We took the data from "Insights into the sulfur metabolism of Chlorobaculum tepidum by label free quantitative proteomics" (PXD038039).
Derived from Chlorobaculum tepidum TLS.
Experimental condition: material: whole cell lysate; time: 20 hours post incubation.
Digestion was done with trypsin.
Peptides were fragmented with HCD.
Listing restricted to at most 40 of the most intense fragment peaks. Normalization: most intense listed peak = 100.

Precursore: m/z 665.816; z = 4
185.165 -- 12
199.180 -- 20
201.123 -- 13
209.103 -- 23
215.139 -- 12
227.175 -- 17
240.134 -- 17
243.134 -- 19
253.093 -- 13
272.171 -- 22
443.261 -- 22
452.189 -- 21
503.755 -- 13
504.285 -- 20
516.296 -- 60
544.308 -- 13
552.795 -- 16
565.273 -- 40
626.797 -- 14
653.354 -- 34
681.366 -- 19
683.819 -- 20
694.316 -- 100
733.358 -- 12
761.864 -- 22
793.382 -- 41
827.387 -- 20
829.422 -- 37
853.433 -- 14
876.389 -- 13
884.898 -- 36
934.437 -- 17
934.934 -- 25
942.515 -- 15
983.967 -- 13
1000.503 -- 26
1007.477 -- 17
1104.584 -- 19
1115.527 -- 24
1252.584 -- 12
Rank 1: HAGADLEVVDMGVNHDFAEHPMLR
Match confidence: 99%
Modified residues: none
Monoisotopic mass: 2659.2271 Da
Matched intensity: 70%
Backbone bonds with an ion: 16 of 23
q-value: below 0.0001
Protein: Nicotinate-nucleotide--dimethylbenzimidazole phosphoribosyltransferase (cobT, Q8KDU8)
Location: 105-128
Measured neutral mass: 2659.235 Da
Marked peaks:
185.165 -- 12 (n/a)
199.180 -- 20 (n/a)
201.123 -- 13 (n/a)
209.103 -- 23 (b2)
215.139 -- 12 (int(LE-CO))
227.175 -- 17 (n/a)
240.134 -- 17 (n/a)
243.134 -- 19 (int(LE))
253.093 -- 13 (int(HD))
272.171 -- 22 (n/a)
443.261 -- 22 (n/a)
452.189 -- 21 (b5)
503.755 -- 13 (n/a)
504.285 -- 20 (n/a)
516.296 -- 60 (y4)
544.308 -- 13 (n/a)
552.795 -- 16 (n/a)
565.273 -- 40 (b6)
626.797 -- 14 (y10++)
653.354 -- 34 (y5)
681.366 -- 19 (n/a)
683.819 -- 20 (y11++)
694.316 -- 100 (b7)
733.358 -- 12 (y12++)
761.864 -- 22 (y13++)
793.382 -- 41 (b8)
827.387 -- 20 (y14++)
829.422 -- 37 (n/a)
853.433 -- 14 (y7)
876.389 -- 13 (y15-NH3++)
884.898 -- 36 (y15++)
934.437 -- 17 (y16++)
934.934 -- 25 (y16++ isotope)
942.515 -- 15 (n/a)
983.967 -- 13 (y17++)
1000.503 -- 26 (y8)
1007.477 -- 17 (b10)
1104.584 -- 19 (n/a)
1115.527 -- 24 (y9)
1252.584 -- 12 (y10)